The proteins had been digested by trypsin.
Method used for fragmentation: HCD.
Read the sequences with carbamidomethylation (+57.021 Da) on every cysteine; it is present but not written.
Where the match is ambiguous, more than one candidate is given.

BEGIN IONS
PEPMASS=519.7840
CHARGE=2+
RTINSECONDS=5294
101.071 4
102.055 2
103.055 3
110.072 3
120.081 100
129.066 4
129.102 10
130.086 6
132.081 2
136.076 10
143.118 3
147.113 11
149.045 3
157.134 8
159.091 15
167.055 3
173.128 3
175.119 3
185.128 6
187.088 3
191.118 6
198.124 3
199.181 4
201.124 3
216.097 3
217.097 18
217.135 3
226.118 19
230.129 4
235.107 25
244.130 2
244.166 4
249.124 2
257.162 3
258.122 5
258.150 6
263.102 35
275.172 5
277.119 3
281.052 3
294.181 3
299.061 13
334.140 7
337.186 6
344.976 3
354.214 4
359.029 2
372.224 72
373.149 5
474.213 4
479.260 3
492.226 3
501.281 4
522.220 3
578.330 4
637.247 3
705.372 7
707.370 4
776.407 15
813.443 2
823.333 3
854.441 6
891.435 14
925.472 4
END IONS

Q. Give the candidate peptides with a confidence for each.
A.
* IAFEVANFK - almost certain

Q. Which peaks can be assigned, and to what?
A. Imm-E at 102.055 | Imm-F at 120.081 | y1-H2O at 129.102 | y1-NH3 at 130.086 | y1 at 147.113 | a2 at 157.134 | b2 at 185.128 | y2 at 294.181 | y4 at 479.260 | y5 at 578.330 | y6 at 707.370 | y7 at 854.441 | y8 at 925.472

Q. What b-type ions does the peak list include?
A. b2.

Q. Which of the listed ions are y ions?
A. y1, y2, y4, y5, y6, y7 and y8.

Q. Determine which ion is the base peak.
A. mz=120.081; ion=Imm-F; description=the immonium ion of phenylalanine